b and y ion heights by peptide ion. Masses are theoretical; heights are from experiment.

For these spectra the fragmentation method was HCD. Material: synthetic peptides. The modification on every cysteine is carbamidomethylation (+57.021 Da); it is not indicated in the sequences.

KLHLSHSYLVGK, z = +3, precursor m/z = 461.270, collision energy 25
570.812|100.00 y10(2+)
627.354|63.57 y11(2+)
358.714|44.26 b6(2+)
204.134|40.38 y2
402.224|38.28 y7(2+)
402.230|38.28 b7(2+)
666.382|34.69 y6
540.303|33.42 b9(2+)
483.761|24.49 b8(2+)
502.282|21.07 y9(2+)
579.350|19.48 y5
579.361|19.48 b5
147.113|18.12 y1
618.348|17.72 b11(2+)
303.203|17.60 y3
445.740|16.19 y8(2+)
416.287|15.83 y4
589.838|14.25 b10(2+)
242.186|13.98 b2
890.473|9.17 y8
379.245|6.95 b3
1003.557|6.63 y9
803.441|4.78 y7
803.452|4.78 b7
290.179|4.72 y5(2+)
290.184|4.72 b5(2+)
492.329|4.14 b4
333.695|2.64 y6(2+)
716.420|2.54 b6
1079.600|1.84 b9
966.516|1.47 b8
246.668|0.75 b4(2+)

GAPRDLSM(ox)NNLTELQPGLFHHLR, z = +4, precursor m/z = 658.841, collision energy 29
976.548|100.00 y8
724.394|78.61 y12(2+)
488.777|75.44 y8(2+)
673.870|24.48 y11(2+)
780.936|23.05 y13(2+)
593.288|22.40 b11(2+)
536.746|22.08 b10(2+)
609.349|19.51 y10(2+)
844.398|19.20 b8
610.331|18.40 b6
425.262|16.42 y3
709.389|14.84 y5
697.363|14.67 b7
175.119|14.37 y1
1072.484|13.82 b10
1104.606|13.11 y9
877.431|11.59 b16(2+)
562.321|11.12 y4
958.441|10.35 b9
835.432|10.11 y21(3+)
708.333|9.17 b13(2+)
129.066|9.14 b2
643.812|7.60 b12(2+)
288.203|7.40 y2
894.979|6.60 y15(2+)
828.904|5.92 b15(2+)
226.119|4.82 b3
1185.568|4.81 b11
355.198|4.56 y5(2+)
552.807|4.24 y9(2+)
497.247|3.98 b5
422.703|3.64 b8(2+)

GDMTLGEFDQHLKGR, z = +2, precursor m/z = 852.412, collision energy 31
1186.596|100.00 y10
1000.532|37.60 y8
738.437|32.47 y6
232.140|27.73 y2
1299.680|26.46 y11
766.388|26.39 y13(2+)
593.802|25.73 y10(2+)
405.144|24.68 b4
650.344|24.18 y11(2+)
360.235|22.09 y3
700.868|21.94 y12(2+)
1129.575|16.36 y9
473.319|15.33 y4
853.464|15.28 y7
175.119|13.48 y1
610.378|12.24 y5
304.096|9.94 b3
1400.728|9.31 y12
823.901|7.26 y14(2+)
1344.589|5.91 b12
1231.505|5.79 b11
518.228|5.23 b5
500.770|3.68 y8(2+)
704.292|3.41 b7
565.291|3.34 y9(2+)

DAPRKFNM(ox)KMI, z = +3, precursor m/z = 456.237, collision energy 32
132.102|100.00 y1
552.785|86.52 b9(2+)
590.820|86.08 y9(2+)
187.071|55.22 b2
618.305|29.47 b10(2+)
263.142|28.00 y2
568.320|21.57 b5
358.198|10.87 b6(2+)
626.339|9.49 y10(2+)
391.237|7.74 y3
415.219|5.98 b7(2+)
829.432|5.96 b7
715.389|5.55 b6
542.294|4.97 y8(2+)
652.316|4.82 y5
976.467|2.89 b8

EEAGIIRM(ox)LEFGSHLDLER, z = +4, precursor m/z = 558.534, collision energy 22
577.966|100.00 y14(3+)
658.336|47.92 y11(2+)
658.347|47.92 y17(3+)
634.668|39.18 y16(3+)
537.272|25.90 y9(2+)
540.272|23.88 y13(3+)
615.661|14.88 y15(3+)
601.794|13.83 y10(2+)
259.092|4.87 b2
463.738|3.83 y8(2+)
731.853|2.92 y12(2+)
701.362|2.20 y18(3+)
645.357|1.59 y5
532.273|1.36 y4
391.711|1.18 y6(2+)
175.119|0.81 y1
330.130|0.73 b3
358.517|0.69 y9(3+)
435.227|0.67 y7(2+)
725.356|0.56 b13(2+)
782.416|0.54 y6
500.235|0.51 b5
323.182|0.38 y5(2+)
809.904|0.35 y13(2+)
579.795|0.34 b10(2+)
866.446|0.28 y14(2+)
1073.537|0.27 y9
439.226|0.25 y11(3+)

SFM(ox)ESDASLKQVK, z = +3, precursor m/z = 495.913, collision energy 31
626.316|100.00 y11(2+)
147.113|46.56 y1
488.277|42.21 y9(2+)
552.798|39.40 y10(2+)
387.248|31.96 y7(2+)
235.108|26.49 b2
975.547|15.21 y9
502.335|15.06 y4
702.451|13.17 y6
374.240|9.80 y3
888.515|9.61 y8
773.488|9.16 y7
246.181|7.28 y2

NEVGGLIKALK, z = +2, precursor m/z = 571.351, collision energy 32
244.093|100.00 b2
799.540|81.98 y8
898.608|49.44 y9
343.161|31.71 b3
449.808|23.82 y9(2+)
147.113|12.85 y1
459.329|12.04 y4
742.519|10.56 y7
331.234|9.09 y3
572.413|8.12 y5
400.274|7.25 y8(2+)
514.329|5.57 y10(2+)
260.197|4.82 y2
882.504|4.55 b9
995.588|3.37 b10
685.497|2.94 y6
400.183|2.00 b4
371.763|1.87 y7(2+)
570.288|1.77 b6
1027.651|1.21 y10
683.372|1.14 b7
441.756|0.92 b9(2+)
457.204|0.76 b5
811.467|0.56 b8
406.237|0.56 b8(2+)

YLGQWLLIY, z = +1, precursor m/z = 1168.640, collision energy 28
761.398|100.00 b6
874.482|88.28 b7
987.566|53.37 b8
648.314|52.39 b5
462.235|36.25 b4
277.155|20.50 b2
334.176|6.17 b3
295.165|4.22 y2
1005.577|3.75 y8
408.249|2.81 y3

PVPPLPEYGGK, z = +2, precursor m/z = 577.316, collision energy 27
479.256|100.00 y9(2+)
957.504|16.22 y9
860.451|5.55 y8
197.128|5.15 b2
650.314|3.19 y6
430.729|2.95 y8(2+)
763.398|0.77 y7
424.219|0.70 y4
204.134|0.59 y2
294.181|0.38 b3
147.113|0.35 y1
528.790|0.30 y10(2+)
382.203|0.29 y7(2+)
1056.572|0.17 y10
261.156|0.16 y3
325.661|0.11 y6(2+)

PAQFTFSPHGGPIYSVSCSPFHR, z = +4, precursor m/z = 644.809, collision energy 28
890.394|100.00 y7
669.336|77.63 b13(2+)
803.362|73.79 y6
803.380|73.79 y21(3+)
556.299|73.30 y4
643.331|60.12 y5
445.701|56.00 y7(2+)
794.383|50.78 b15(2+)
297.156|43.54 b3
169.097|42.26 b2
760.693|40.31 y20(3+)
750.867|31.11 b14(2+)
827.059|21.13 y22(3+)
175.119|19.73 y1
402.185|19.73 y6(2+)
278.653|18.93 y4(2+)
711.671|17.25 y19(3+)
538.751|16.55 y9(2+)
782.372|15.45 y14(2+)
322.169|14.75 y5(2+)
599.955|14.68 y16(3+)
444.224|14.04 b4
495.235|13.87 y8(2+)
564.267|13.52 b11(2+)
899.428|12.00 y16(2+)
1076.494|11.15 y9
989.462|10.59 y8
507.246|10.50 b9(2+)
545.272|10.46 b5
312.178|9.92 y2
459.246|9.21 y3
692.340|8.78 b6
779.372|7.45 b7
612.793|7.30 b12(2+)
1067.002|6.46 y19(2+)
843.917|6.44 b16(2+)
1013.484|6.00 b9
567.604|5.98 y15(3+)
850.902|5.77 y15(2+)
1140.536|5.58 y20(2+)
1016.478|5.42 y18(2+)
677.988|5.02 y18(3+)
753.862|4.71 y13(2+)
620.282|4.61 y10(2+)
535.756|2.90 b10(2+)

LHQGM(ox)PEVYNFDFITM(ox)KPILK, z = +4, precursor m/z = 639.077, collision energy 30
583.266|100.00 b5
823.437|83.01 y13(2+)
872.971|41.28 y14(2+)
741.905|34.35 y12(2+)
405.184|29.64 b7(2+)
684.883|26.68 y11(2+)
147.113|26.15 y1
292.136|24.49 b5(2+)
846.512|19.96 y7
809.361|19.58 b7
470.334|19.48 y4
611.349|17.81 y10(2+)
908.429|15.28 b8
436.230|13.75 b4
657.681|13.39 y16(3+)
260.197|12.84 y2
959.596|11.88 y8
986.018|11.60 y16(2+)
251.150|9.92 b2
1106.664|9.79 y9
423.760|9.71 y7(2+)
454.718|9.12 b8(2+)
553.836|8.97 y9(2+)
249.160|7.09 y6(3+)